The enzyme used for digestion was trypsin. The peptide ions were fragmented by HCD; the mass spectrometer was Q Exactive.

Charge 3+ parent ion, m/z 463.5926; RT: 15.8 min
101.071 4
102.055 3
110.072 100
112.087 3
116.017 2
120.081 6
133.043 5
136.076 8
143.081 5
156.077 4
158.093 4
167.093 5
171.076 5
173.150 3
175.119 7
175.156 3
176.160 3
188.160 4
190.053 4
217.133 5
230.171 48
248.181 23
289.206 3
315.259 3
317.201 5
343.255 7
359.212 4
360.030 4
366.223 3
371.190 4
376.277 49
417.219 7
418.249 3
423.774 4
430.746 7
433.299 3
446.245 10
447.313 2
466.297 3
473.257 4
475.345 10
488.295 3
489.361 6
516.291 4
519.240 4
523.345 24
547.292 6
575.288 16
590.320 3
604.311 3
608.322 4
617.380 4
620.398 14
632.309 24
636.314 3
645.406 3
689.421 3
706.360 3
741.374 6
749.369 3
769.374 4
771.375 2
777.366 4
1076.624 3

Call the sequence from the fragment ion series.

Charge 3+ and m/z 463.5926 put the neutral mass of the precursor at 1387.756 Da.

y series from the C-terminal end, starting value H2O + H+ (19.018):
y1 376.277: +357.259 = K(+229.16)
y2 523.345: +147.068 = F
y3 620.398: +97.053 = P
From the final y ion to the full peptide (MH+): 768.37 = residues not identified by this step

The b ions, taken from the N-terminus, build up from a proton (1.007):
b1 317.201: +316.194 = S with the terminal +229.16
b2 446.245: +129.044 = E
b3 575.288: +129.043 = E
b4 632.309: +57.021 = G
b5 769.374: +137.065 = H
From the last b ion up to MH+ less water: 601.38 = residues not identified by this step

The peptide in the match is (+229.16)-SEEGHPFK(+229.16), at 1387.750 Da by calculation.

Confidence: high
Assigned peaks:
376.277  y1
523.345  y2
620.398  y3
317.201  b1
446.245  b2
575.288  b3
632.309  b4
769.374  b5
289.206  a1
418.249  a2
547.292  a3
604.311  a4
741.374  a5
102.055  imm E
110.072  imm H
120.081  imm F
230.171  tag ion